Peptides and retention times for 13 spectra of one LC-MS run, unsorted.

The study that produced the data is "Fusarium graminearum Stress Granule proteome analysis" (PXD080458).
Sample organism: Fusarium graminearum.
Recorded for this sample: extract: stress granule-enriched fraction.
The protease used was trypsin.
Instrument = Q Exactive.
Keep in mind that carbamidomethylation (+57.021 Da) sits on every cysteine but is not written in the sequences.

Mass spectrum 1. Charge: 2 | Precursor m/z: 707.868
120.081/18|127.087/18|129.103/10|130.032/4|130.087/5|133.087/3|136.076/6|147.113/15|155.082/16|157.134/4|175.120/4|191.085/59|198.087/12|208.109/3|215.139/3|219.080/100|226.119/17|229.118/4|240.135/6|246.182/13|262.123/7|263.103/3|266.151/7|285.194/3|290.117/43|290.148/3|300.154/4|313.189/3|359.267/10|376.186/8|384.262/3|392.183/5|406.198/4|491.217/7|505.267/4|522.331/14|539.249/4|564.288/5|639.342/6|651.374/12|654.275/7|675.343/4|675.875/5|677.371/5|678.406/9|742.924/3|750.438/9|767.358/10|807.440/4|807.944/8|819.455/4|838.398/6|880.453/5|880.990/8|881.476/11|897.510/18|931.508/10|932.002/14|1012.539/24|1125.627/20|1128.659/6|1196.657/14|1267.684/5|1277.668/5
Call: M[+15.9949]AALDFVEYLVK (confidence 99%)
Annotation: 147.11 -> y1; 246.18 -> y2; 359.27 -> y3; 522.33 -> y4; 651.37 -> y5; 750.44 -> y6; 897.51 -> y7; 1012.54 -> y8; 1125.63 -> y9; 1196.66 -> y10; 1267.68 -> y11; 219.08 -> b2; 290.12 -> b3; 129.10 -> y1-H2O; 130.09 -> y1-NH3; 155.08 -> b2-CH4SO; 226.12 -> b3-CH4SO; 191.09 -> a2; 262.12 -> a3; 675.88 -> p-CH4SO++; 229.12 -> LD internal; 263.10 -> DF internal; 300.15 -> ALD internal; 376.19 -> LDF internal; 392.18 -> VEY internal; 406.20 -> EYL internal; 491.22 -> DFVE internal; 505.27 -> VEYL internal; 539.25 -> FVEY internal; 120.08 -> imm. F; 136.08 -> imm. Y
Retention time: 65.1 min

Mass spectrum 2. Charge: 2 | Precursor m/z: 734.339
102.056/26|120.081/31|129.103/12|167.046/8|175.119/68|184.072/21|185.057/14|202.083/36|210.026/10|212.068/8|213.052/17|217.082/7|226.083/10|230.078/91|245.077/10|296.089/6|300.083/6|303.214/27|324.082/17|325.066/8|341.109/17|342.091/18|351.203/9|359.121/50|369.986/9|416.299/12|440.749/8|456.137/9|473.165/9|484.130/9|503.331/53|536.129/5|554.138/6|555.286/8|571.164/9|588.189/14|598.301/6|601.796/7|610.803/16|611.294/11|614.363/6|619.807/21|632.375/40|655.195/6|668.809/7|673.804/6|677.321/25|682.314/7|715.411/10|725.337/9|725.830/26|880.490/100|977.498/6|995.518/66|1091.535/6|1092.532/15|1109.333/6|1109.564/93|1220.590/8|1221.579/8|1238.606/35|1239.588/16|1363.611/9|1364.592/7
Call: NDENDFTESIKR (confidence 99%)
Annotation: 175.12 -> y1; 303.21 -> y2; 416.30 -> y3; 503.33 -> y4; 632.38 -> y5; 880.49 -> y7; 440.75 -> y7++; 995.52 -> y8; 1109.56 -> y9; 555.29 -> y9++; 1238.61 -> y10; 619.81 -> y10++; 677.32 -> y11++; 230.08 -> b2; 359.12 -> b3; 473.17 -> b4; 588.19 -> b5; 614.36 -> y5-H2O; 715.41 -> y6-H2O; 1092.53 -> y9-NH3; 1220.59 -> y10-H2O; 1221.58 -> y10-NH3; 610.80 -> y10-H2O++; 611.29 -> y10-NH3++; 668.81 -> y11-NH3++; 212.07 -> b2-H2O; 213.05 -> b2-NH3; 341.11 -> b3-H2O; 342.09 -> b3-NH3; 456.14 -> b4-NH3; 571.16 -> b5-NH3; 202.08 -> a2; 725.34 -> p-H2O++; 725.83 -> p-NH3++; 217.08 -> ES internal; 245.08 -> DE internal; 102.06 -> imm. E; 120.08 -> imm. F
Retention time: 26.6 min

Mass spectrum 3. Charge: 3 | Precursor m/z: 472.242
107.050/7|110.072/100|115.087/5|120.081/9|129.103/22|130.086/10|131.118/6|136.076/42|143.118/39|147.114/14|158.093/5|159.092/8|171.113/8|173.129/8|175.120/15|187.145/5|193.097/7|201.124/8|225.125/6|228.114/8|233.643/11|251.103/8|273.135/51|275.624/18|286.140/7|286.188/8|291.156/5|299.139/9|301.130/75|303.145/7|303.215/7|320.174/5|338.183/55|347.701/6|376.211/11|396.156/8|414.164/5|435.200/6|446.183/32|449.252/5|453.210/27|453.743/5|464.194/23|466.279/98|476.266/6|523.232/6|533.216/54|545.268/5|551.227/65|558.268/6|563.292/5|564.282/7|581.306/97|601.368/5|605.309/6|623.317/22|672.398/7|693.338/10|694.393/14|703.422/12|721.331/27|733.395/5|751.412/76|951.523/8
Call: HYYSIGIDYRK (confidence 99%)
Annotation: 147.11 -> y1; 303.22 -> y2; 466.28 -> y3; 233.64 -> y3++; 581.31 -> y4; 291.16 -> y4++; 694.39 -> y5; 347.70 -> y5++; 751.41 -> y6; 376.21 -> y6++; 951.52 -> y8; 476.27 -> y8++; 301.13 -> b2; 464.19 -> b3; 551.23 -> b4; 721.33 -> b6; 129.10 -> y1-H2O; 130.09 -> y1-NH3; 286.19 -> y2-NH3; 449.25 -> y3-NH3; 563.29 -> y4-H2O; 564.28 -> y4-NH3; 733.40 -> y6-H2O; 446.18 -> b3-H2O; 533.22 -> b4-H2O; 273.14 -> a2; 523.23 -> a4; 693.34 -> a6; 143.12 -> IG-CO internal; 171.11 -> IG internal; 173.13 -> SI-CO internal; 201.12 -> SI internal; 251.10 -> YS internal; 286.14 -> GID internal; 320.17 -> YR internal; 396.16 -> YYS-H2O internal; 414.16 -> YYS internal; 435.20 -> DYR internal; 110.07 -> imm. H; 136.08 -> imm. Y
Retention time: 30.1 min

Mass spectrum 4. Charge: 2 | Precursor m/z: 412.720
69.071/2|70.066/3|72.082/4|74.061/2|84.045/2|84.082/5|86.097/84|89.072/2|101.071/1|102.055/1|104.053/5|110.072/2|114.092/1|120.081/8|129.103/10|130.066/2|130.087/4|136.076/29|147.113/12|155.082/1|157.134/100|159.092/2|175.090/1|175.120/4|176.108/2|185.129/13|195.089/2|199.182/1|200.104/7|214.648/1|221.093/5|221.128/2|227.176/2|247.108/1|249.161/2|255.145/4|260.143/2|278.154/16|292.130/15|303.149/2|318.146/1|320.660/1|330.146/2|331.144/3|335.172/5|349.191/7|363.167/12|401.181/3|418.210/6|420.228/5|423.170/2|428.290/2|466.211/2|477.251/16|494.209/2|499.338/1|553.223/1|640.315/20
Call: AIYGAAMK (confidence 99%)
Annotation: 147.11 -> y1; 278.15 -> y2; 349.19 -> y3; 420.23 -> y4; 477.25 -> y5; 640.32 -> y6; 320.66 -> y6++; 185.13 -> b2; 129.10 -> y1-H2O; 130.09 -> y1-NH3; 260.14 -> y2-H2O; 157.13 -> a2; 200.10 -> GAA internal; 221.09 -> YG internal; 292.13 -> YGA internal; 331.14 -> GAAM internal; 363.17 -> YGAA internal; 84.08 -> imm. K-NH3; 86.10 -> imm. L/I; 104.05 -> imm. M; 136.08 -> imm. Y
Retention time: 24.6 min

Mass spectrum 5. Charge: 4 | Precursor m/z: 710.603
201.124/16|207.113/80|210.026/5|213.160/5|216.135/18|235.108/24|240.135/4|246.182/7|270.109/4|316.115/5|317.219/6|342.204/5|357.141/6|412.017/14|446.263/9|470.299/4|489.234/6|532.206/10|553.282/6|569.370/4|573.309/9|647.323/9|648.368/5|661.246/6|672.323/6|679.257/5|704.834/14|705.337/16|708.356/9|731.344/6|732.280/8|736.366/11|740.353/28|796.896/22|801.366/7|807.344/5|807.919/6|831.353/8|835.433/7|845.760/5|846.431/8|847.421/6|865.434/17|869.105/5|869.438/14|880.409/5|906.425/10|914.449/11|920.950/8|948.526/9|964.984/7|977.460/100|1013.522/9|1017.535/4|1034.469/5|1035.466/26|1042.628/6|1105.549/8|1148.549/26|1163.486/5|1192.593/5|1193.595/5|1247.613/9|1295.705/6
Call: SFADEEKVELVLADTSKPGDFDEAVK (confidence 99%)
Annotation: 246.18 -> y2; 317.22 -> y3; 446.26 -> y4; 708.36 -> y6; 880.41 -> y8; 977.46 -> y9; 489.23 -> y9++; 1105.55 -> y10; 553.28 -> y10++; 1192.59 -> y11; 647.32 -> y12++; 704.83 -> y13++; 740.35 -> y14++; 796.90 -> y15++; 846.43 -> y16++; 869.11 -> y24+++; 235.11 -> b2; 679.26 -> b6; 807.34 -> b7; 906.43 -> b8; 1035.47 -> b9; 1148.55 -> b10; 1247.61 -> b11; 731.34 -> y14-H2O++; 532.21 -> b5-H2O; 661.25 -> b6-H2O; 207.11 -> a2; 213.16 -> LV internal; 216.14 -> SK internal; 270.11 -> PGD internal; 316.12 -> ADE internal; 342.20 -> VEL internal; 470.30 -> KVEL internal; 705.34 -> y13++ 13C; 869.44 -> y24+++ 13C; 1193.60 -> y11 13C
Retention time: 50.7 min

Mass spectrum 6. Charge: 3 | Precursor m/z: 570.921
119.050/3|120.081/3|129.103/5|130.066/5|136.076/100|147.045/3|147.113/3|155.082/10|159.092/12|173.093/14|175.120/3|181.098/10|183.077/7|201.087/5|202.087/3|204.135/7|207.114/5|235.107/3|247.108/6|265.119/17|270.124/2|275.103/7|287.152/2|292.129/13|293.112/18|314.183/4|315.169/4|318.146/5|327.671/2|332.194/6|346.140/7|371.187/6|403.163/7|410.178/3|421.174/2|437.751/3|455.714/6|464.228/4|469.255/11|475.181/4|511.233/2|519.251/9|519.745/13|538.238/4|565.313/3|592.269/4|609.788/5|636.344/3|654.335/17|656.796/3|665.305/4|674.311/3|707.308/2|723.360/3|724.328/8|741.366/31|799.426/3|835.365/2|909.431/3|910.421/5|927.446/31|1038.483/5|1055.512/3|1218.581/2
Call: EAYEYQWSGQHQGK (confidence 99%)
Annotation: 147.11 -> y1; 204.14 -> y2; 332.19 -> y3; 469.26 -> y4; 654.34 -> y6; 327.67 -> y6++; 741.37 -> y7; 371.19 -> y7++; 927.45 -> y8; 464.23 -> y8++; 1055.51 -> y9; 1218.58 -> y10; 609.79 -> y10++; 674.31 -> y11++; 201.09 -> b2; 129.10 -> y1-H2O; 314.18 -> y3-H2O; 315.17 -> y3-NH3; 723.36 -> y7-H2O; 909.43 -> y8-H2O; 910.42 -> y8-NH3; 455.71 -> y8-NH3++; 1038.48 -> y9-NH3; 519.25 -> y9-H2O++; 519.75 -> y9-NH3++; 665.31 -> y11-H2O++; 183.08 -> b2-H2O; 346.14 -> b3-H2O; 475.18 -> b4-H2O; 173.09 -> a2; 207.11 -> AY-CO internal; 235.11 -> AY internal; 265.12 -> YE-CO internal; 275.10 -> YE-H2O internal; 292.13 -> YQ internal; 293.11 -> YE internal; 403.16 -> EYQ-H2O internal; 410.18 -> SGQH internal; 421.17 -> EYQ internal; 136.08 -> imm. Y; 159.09 -> imm. W
Retention time: 26.0 min

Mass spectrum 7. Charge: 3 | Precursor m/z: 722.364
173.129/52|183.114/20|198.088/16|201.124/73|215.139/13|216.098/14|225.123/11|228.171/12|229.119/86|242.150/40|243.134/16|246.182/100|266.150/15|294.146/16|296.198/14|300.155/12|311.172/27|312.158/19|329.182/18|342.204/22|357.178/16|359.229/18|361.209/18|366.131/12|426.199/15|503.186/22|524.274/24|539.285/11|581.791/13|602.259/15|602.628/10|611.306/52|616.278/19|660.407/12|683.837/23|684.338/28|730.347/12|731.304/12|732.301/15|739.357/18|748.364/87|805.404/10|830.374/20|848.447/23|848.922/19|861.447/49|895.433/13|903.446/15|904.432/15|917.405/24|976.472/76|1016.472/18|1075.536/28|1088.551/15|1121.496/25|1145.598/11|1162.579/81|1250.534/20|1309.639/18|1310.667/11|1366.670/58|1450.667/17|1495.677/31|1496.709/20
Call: LDIQSLEGFSVDLHSYDVK (confidence 99%)
Annotation: 246.18 -> y2; 361.21 -> y3; 524.27 -> y4; 611.31 -> y5; 748.36 -> y6; 861.45 -> y7; 976.47 -> y8; 1075.54 -> y9; 1162.58 -> y10; 581.79 -> y10++; 1309.64 -> y11; 1366.67 -> y12; 683.84 -> y12++; 229.12 -> b2; 342.20 -> b3; 228.17 -> y2-H2O; 730.35 -> y6-H2O; 739.36 -> y13-H2O++; 903.45 -> y16-H2O++; 539.29 -> b5-H2O; 201.12 -> a2; 198.09 -> QS-H2O internal; 215.14 -> LE-CO internal; 216.10 -> QS internal; 225.12 -> LE-H2O internal; 242.15 -> IQ internal; 243.13 -> LE internal; 300.16 -> LEG internal; 311.17 -> IQS-H2O internal; 329.18 -> IQS internal; 357.18 -> DIQ internal; 366.13 -> SYD internal; 503.19 -> HSYD internal; 684.34 -> y12++ 13C
Retention time: 58.5 min

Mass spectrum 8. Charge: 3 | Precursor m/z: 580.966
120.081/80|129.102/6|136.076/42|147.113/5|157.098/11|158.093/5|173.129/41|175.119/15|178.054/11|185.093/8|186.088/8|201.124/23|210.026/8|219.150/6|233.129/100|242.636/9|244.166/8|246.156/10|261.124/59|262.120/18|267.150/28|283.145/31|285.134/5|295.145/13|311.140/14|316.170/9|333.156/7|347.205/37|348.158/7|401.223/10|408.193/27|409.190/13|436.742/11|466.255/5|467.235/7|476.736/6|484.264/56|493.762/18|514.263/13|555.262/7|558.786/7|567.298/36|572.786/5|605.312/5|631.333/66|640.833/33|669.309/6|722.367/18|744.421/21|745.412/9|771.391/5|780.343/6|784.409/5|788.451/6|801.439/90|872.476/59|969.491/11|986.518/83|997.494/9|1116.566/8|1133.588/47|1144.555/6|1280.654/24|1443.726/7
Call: ISPYFFNAGLFHTAR (confidence 99%)
Annotation: 175.12 -> y1; 246.16 -> y2; 347.21 -> y3; 484.26 -> y4; 242.64 -> y4++; 631.33 -> y5; 316.17 -> y5++; 744.42 -> y6; 801.44 -> y7; 401.22 -> y7++; 872.48 -> y8; 436.74 -> y8++; 986.52 -> y9; 493.76 -> y9++; 1133.59 -> y10; 567.30 -> y10++; 1280.65 -> y11; 640.83 -> y11++; 1443.73 -> y12; 722.37 -> y12++; 514.26 -> y13+++; 201.12 -> b2; 158.09 -> y1-NH3; 466.26 -> y4-H2O; 467.24 -> y4-NH3; 784.41 -> y7-NH3; 969.49 -> y9-NH3; 1116.57 -> y10-NH3; 558.79 -> y10-NH3++; 173.13 -> a2; 157.10 -> SP-CO internal; 185.09 -> SP internal; 186.09 -> NA internal; 233.13 -> PY-CO internal; 261.12 -> PY internal; 262.12 -> FN internal; 267.15 -> FF-CO internal; 283.15 -> YF-CO internal; 285.13 -> FH internal; 295.15 -> FF internal; 311.14 -> YF internal; 333.16 -> FNA internal; 348.16 -> SPY internal; 408.19 -> PYF internal; 409.19 -> FFN internal; 555.26 -> PYFF internal; 669.31 -> PYFFN internal; 120.08 -> imm. F; 136.08 -> imm. Y
Retention time: 55.8 min

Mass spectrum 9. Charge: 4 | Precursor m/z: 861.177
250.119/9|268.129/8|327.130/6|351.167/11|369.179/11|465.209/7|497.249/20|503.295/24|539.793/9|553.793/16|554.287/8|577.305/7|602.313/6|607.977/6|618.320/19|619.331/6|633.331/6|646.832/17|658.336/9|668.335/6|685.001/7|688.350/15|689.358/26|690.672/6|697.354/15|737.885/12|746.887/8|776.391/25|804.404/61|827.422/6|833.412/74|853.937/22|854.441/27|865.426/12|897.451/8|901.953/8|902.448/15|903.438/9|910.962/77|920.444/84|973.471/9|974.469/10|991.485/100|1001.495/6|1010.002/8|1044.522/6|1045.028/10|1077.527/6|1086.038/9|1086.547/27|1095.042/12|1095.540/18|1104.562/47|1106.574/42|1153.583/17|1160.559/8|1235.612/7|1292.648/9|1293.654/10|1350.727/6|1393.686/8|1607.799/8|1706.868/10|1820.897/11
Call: LGTYHGHVGAIWTVDVNPTSTMIASGSADNTIR (confidence 99%)
Annotation: 503.30 -> y4; 618.32 -> y5; 689.36 -> y6; 776.39 -> y7; 833.41 -> y8; 920.44 -> y9; 991.49 -> y10; 1104.56 -> y11; 1235.61 -> y12; 865.43 -> b8; 497.25 -> b10++; 1106.57 -> b11; 553.79 -> b11++; 1292.65 -> b12; 646.83 -> b12++; 1393.69 -> b13; 697.35 -> b13++; 746.89 -> b14++; 1607.80 -> b15; 804.40 -> b15++; 1706.87 -> b16; 853.94 -> b16++; 1820.90 -> b17; 910.96 -> b17++; 1010.00 -> b19++; 902.45 -> y9-H2O; 973.47 -> y10-H2O; 974.47 -> y10-NH3; 1086.55 -> y11-H2O; 688.35 -> b13-H2O++; 737.89 -> b14-H2O++; 901.95 -> b17-H2O++; 1001.50 -> b19-NH3++; 1044.52 -> b20-H2O++; 1045.03 -> b20-NH3++; 1095.04 -> b21-H2O++; 1095.54 -> b21-NH3++; 1160.56 -> b22-H2O++; 854.44 -> b16++ 13C; 1293.65 -> b12 13C
Retention time: 51.5 min

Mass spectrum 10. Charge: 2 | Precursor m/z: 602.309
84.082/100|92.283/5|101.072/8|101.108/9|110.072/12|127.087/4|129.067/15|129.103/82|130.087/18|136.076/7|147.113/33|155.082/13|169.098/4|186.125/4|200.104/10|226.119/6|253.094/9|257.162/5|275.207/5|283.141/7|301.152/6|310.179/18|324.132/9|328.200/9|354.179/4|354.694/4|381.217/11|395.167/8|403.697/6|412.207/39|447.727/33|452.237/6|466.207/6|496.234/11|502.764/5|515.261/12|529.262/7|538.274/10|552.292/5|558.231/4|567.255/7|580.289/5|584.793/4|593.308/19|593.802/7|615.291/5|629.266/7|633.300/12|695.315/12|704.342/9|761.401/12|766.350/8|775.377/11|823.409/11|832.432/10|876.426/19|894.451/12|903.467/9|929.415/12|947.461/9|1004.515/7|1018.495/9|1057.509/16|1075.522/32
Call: KGAATAAHDAYK (confidence 99%)
Annotation: 147.11 -> y1; 310.18 -> y2; 381.22 -> y3; 633.30 -> y5; 704.34 -> y6; 775.38 -> y7; 876.43 -> y8; 947.46 -> y9; 1018.50 -> y10; 1075.52 -> y11; 186.13 -> b2; 257.16 -> b3; 328.20 -> b4; 354.69 -> b8++; 823.41 -> b9; 412.21 -> b9++; 894.45 -> b10; 447.73 -> b10++; 1057.51 -> b11; 529.26 -> b11++; 129.10 -> y1-H2O; 130.09 -> y1-NH3; 615.29 -> y5-H2O; 169.10 -> b2-NH3; 403.70 -> b9-NH3++; 101.11 -> a1; 593.31 -> p-H2O++; 593.80 -> p-NH3++; 101.07 -> GA-CO internal; 129.07 -> GA internal; 200.10 -> GAA internal; 253.09 -> HD internal; 301.15 -> GAAT internal; 324.13 -> AHD internal; 395.17 -> AAHD internal; 84.08 -> imm. K-NH3; 110.07 -> imm. H; 136.08 -> imm. Y
Retention time: 9.5 min

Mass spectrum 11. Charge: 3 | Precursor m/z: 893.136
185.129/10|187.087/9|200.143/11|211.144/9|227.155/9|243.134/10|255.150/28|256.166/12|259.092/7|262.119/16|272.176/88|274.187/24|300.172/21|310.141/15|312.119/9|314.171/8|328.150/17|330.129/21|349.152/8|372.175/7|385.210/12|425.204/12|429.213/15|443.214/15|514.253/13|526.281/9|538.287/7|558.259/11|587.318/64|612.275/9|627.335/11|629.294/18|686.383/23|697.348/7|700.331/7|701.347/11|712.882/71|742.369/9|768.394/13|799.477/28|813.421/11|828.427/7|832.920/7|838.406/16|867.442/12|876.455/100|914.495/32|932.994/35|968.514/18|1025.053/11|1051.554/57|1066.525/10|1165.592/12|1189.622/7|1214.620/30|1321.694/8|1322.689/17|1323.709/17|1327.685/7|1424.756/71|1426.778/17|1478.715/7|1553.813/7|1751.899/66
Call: WIEEALALPTEPLYHDIVPSEVR (confidence 99%)
Annotation: 274.19 -> y2; 587.32 -> y5; 686.38 -> y6; 799.48 -> y7; 914.50 -> y8; 1051.55 -> y9; 526.28 -> y9++; 1214.62 -> y10; 1327.69 -> y11; 1424.76 -> y12; 712.88 -> y12++; 1553.81 -> y13; 1751.90 -> y15; 876.46 -> y15++; 932.99 -> y16++; 968.51 -> y17++; 1025.05 -> y18++; 1189.62 -> y21++; 300.17 -> b2; 429.21 -> b3; 558.26 -> b4; 629.29 -> b5; 742.37 -> b6; 813.42 -> b7; 768.39 -> y13-H2O++; 867.44 -> y15-H2O++; 272.18 -> a2; 185.13 -> AL internal; 211.14 -> LP internal; 243.13 -> IE internal; 256.17 -> ALA internal; 259.09 -> EE internal; 310.14 -> PTE-H2O internal; 312.12 -> EEA-H2O internal; 314.17 -> EAL internal; 328.15 -> PTE internal; 330.13 -> EEA internal; 372.18 -> IEE internal; 385.21 -> EALA internal; 425.20 -> PTEP internal; 443.21 -> IEEA internal; 538.29 -> PTEPL internal; 701.35 -> PTEPLY internal
Retention time: 63.3 min

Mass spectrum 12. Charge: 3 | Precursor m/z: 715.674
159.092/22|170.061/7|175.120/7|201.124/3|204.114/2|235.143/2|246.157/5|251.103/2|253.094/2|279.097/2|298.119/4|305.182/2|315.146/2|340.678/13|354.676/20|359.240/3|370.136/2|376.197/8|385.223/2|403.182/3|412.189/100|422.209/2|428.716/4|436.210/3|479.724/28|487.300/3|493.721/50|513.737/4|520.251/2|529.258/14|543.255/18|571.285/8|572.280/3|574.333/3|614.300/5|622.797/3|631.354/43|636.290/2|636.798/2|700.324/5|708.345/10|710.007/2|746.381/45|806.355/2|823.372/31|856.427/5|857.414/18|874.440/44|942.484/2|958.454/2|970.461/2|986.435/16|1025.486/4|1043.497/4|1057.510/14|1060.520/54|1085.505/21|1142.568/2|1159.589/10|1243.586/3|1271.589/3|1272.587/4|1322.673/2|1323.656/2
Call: DLRGEHDYVWQDGSQIAR (confidence 99%)
Annotation: 175.12 -> y1; 246.16 -> y2; 359.24 -> y3; 487.30 -> y4; 574.33 -> y5; 631.35 -> y6; 746.38 -> y7; 874.44 -> y8; 1060.52 -> y9; 1159.59 -> y10; 385.22 -> b3; 571.29 -> b5; 708.35 -> b6; 354.68 -> b6++; 823.37 -> b7; 412.19 -> b7++; 986.44 -> b8; 493.72 -> b8++; 1085.51 -> b9; 543.26 -> b9++; 1271.59 -> b10; 636.29 -> b10++; 700.32 -> b11++; 856.43 -> y8-H2O; 857.41 -> y8-NH3; 428.72 -> y8-H2O++; 1043.50 -> y9-NH3; 1142.57 -> y10-NH3; 403.18 -> b7-H2O++; 201.12 -> a2; 1057.51 -> a9; 1243.59 -> a10; 710.01 -> p-NH3+++; 251.10 -> DY-CO internal; 253.09 -> HD internal; 279.10 -> DY internal; 315.15 -> WQ internal; 159.09 -> imm. W; 1272.59 -> b10 13C
Retention time: 35.9 min

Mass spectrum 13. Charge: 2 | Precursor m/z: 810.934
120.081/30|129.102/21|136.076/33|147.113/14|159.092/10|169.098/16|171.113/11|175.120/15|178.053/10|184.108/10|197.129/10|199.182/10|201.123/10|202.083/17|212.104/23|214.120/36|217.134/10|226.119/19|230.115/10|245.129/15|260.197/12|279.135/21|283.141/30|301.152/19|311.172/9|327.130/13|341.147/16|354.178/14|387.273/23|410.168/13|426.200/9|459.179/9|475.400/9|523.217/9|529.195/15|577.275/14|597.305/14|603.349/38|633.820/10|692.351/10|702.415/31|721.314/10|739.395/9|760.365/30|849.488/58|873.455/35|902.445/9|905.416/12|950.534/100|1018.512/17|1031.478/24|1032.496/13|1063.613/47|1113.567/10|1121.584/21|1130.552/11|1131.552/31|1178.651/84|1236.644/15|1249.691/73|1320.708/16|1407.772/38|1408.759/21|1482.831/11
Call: VNSAADLTFVTDVLR (confidence 99%)
Annotation: 175.12 -> y1; 387.27 -> y3; 603.35 -> y5; 702.42 -> y6; 849.49 -> y7; 950.53 -> y8; 1063.61 -> y9; 1178.65 -> y10; 1249.69 -> y11; 1320.71 -> y12; 1407.77 -> y13; 214.12 -> b2; 301.15 -> b3; 1018.51 -> b10; 283.14 -> b3-H2O; 354.18 -> b4-H2O; 426.20 -> b5-NH3; 201.12 -> VT internal; 202.08 -> NS internal; 212.10 -> SAA-H2O internal; 230.12 -> SAA internal; 120.08 -> imm. F
Retention time: 61.1 min